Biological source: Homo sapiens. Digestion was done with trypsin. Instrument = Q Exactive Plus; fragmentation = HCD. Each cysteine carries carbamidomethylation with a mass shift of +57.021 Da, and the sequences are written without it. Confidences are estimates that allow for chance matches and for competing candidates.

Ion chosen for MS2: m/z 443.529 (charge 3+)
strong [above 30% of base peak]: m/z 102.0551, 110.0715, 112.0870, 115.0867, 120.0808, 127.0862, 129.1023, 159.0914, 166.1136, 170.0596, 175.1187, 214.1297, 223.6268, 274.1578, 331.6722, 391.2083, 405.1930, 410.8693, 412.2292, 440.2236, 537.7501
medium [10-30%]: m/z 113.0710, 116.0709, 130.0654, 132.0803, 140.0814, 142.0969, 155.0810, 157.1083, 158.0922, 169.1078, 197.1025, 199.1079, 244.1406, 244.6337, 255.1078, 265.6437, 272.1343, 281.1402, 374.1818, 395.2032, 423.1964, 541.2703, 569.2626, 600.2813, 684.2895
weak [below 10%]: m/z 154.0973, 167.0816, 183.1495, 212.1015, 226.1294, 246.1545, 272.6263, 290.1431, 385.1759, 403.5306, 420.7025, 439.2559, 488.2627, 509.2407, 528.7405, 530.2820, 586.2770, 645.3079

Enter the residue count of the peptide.
The peptide is 10 residues long.

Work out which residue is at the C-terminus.
It is arginine (R).

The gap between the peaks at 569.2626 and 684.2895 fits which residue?
The difference is 115.0269, which corresponds to aspartate (D), residue mass 115.0269.

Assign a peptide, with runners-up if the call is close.
RGPEEDRFS(ph)R
Estimated probability: 0.99

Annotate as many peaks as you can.
- y1, 175.12
- b2, 214.13
- b4, 440.22
- b5, 569.26
- b6, 684.29
- b7^2, 420.70
- y1-H2O, 157.11
- y1-NH3, 158.09
- y2-H3PO4, 244.14
- y3-H3PO4, 391.21
- y4-H3PO4^2, 274.16
- y5-H3PO4^2, 331.67
- y8-H3PO4^2, 509.24
- y9-H3PO4^2, 537.75
- b2-NH3, 197.10
- b4-NH3, 423.20
- b4-NH3^2, 212.10
- b9-H3PO4^2, 528.74
- a4, 412.23
- a5, 541.27
- precursor-H3PO4^3, 410.87
- internal-GP-CO, 127.09
- internal-GP, 155.08
- internal-DR, 272.13
- E immonium, 102.06
- R-NH3 immonium, 112.09
- F immonium, 120.08